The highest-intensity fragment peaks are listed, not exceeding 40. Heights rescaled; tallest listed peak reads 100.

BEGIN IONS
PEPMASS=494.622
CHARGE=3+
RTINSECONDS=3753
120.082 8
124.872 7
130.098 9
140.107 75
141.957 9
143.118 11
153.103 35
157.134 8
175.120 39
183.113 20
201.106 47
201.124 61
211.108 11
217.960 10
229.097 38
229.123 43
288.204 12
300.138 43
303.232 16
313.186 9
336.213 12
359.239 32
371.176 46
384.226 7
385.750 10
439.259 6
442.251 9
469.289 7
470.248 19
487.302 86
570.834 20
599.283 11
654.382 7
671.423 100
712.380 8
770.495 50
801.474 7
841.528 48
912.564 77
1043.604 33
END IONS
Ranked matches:
1. EVIPMAAVK[Propionyl]QALR	very likely, 90%
Modifications: propionylation on K9
Calculated mass: 1480.8436 Da
Explained intensity: 71%
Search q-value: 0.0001
Protein: Bcl-2-like protein 1 (BCL2L1, Q07817)
Position in protein: 79-91
Protein's organism: Homo sapiens
Precursor neutral mass: 1480.844 Da
Peaks accounted for:
m/z 175.120: y1
m/z 288.204: y2
m/z 359.239: y3
m/z 487.302: y4
m/z 671.423: y5
m/z 336.213: y5(2+)
m/z 770.495: y6
m/z 385.750: y6(2+)
m/z 841.528: y7
m/z 912.564: y8
m/z 1043.604: y9
m/z 570.834: y10(2+)
m/z 229.123: b2
m/z 439.259: b4
m/z 712.380: b7
m/z 654.382: b12(2+)
m/z 469.289: y4-18
m/z 211.108: b2-18
m/z 201.124: a2
m/z 300.138: internal-PMA
m/z 313.186: internal-K[Propionyl]Q
m/z 371.176: internal-PMAA
m/z 384.226: internal-K[Propionyl]QA
m/z 470.248: internal-PMAAV

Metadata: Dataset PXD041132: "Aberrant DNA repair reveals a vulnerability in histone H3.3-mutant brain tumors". Biological source: Homo sapiens. Conditions of this sample: strain: U2OS; material: cells (histone gel bands from total extract). Digest: trypsin. Instrument: Q Exactive HF, HCD.